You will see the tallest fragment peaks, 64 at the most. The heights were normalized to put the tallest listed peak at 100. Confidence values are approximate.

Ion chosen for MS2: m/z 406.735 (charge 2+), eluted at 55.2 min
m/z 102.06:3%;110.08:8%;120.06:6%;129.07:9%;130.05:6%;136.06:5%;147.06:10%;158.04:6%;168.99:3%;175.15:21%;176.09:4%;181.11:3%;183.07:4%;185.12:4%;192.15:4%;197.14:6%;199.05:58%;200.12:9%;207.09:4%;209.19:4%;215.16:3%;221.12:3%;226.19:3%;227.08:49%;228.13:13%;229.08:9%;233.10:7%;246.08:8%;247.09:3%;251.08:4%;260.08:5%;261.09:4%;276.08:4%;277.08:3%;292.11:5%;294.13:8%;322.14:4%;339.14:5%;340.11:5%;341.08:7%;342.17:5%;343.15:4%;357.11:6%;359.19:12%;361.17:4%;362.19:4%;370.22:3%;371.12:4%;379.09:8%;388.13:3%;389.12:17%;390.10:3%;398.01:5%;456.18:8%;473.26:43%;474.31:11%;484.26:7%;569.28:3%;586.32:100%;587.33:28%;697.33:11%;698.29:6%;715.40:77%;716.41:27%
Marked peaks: y1 175.15 | y2 246.08 | y3 359.19 | y4 473.26 | y5 586.32 | y6 715.40 | b2 227.08 | y1-NH3 158.04 | y5-NH3 569.28 | y6-H2O 697.33 | b3-H2O 322.14 | a2 199.05 | y4 isotope 474.31 | y5 isotope 587.33 | y6 isotope 716.41
Ranking:
1) PEINLAR: 0.99
Monoisotopic mass: 811.4552 Da | Explained intensity: 63% | Cleavages seen: 6 of 6 | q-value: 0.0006 | Protein's organism: Homo sapiens | Neutral mass: 811.455 Da | Cleavage: one end was not made by the enzyme | Order not shown by the fragments: none

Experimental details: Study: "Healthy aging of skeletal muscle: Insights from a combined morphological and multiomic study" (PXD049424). In terms of species, the sample is from Homo sapiens. Sample details: material: skeletal muscle biopsy; clinical group: healthy (no neuromuscular disorder); extract: whole tissue protein lysate, tryptic digest. Peptides were produced with trypsin as the protease. Fragmentation was carried out by HCD, with Orbitrap Fusion Lumos as the instrument. Fragments were measured at unit resolution, so match them within 0.5 m/z.